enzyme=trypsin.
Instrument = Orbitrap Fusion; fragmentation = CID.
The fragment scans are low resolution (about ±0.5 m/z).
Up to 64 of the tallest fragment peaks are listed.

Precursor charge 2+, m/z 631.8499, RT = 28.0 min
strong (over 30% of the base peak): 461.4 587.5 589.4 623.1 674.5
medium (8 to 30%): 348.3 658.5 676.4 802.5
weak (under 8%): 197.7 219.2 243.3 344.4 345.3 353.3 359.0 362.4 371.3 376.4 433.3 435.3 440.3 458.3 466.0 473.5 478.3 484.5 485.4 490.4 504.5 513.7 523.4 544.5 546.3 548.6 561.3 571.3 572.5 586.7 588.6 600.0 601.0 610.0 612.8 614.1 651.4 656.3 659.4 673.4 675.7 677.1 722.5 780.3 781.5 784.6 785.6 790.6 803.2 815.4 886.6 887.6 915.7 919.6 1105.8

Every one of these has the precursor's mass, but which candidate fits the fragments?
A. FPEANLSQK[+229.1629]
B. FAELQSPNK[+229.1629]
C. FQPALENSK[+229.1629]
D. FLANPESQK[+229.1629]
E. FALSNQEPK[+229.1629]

Option B, FAELQSPNK[+229.1629]. The b and y ion matches total 3 for A, 13 for B, 3 for C, 4 for D and 6 for E.

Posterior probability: 99%
Fragment matches:
m/z 219.2: b2
m/z 348.3: b3
m/z 376.4: y1
m/z 433.3: a4
m/z 458.3: y6++
m/z 461.4: b4
m/z 473.5: y2-NH3
m/z 490.4: y2
m/z 571.3: b5-H2O
m/z 587.5: y3
m/z 588.6: y3 isotope
m/z 589.4: b5
m/z 623.1: precursor-H2O++
m/z 658.5: b6-H2O
m/z 674.5: y4
m/z 675.7: y4 isotope
m/z 676.4: b6
m/z 784.6: y5-H2O
m/z 785.6: y5-NH3
m/z 802.5: y5
m/z 887.6: b8
m/z 915.7: y6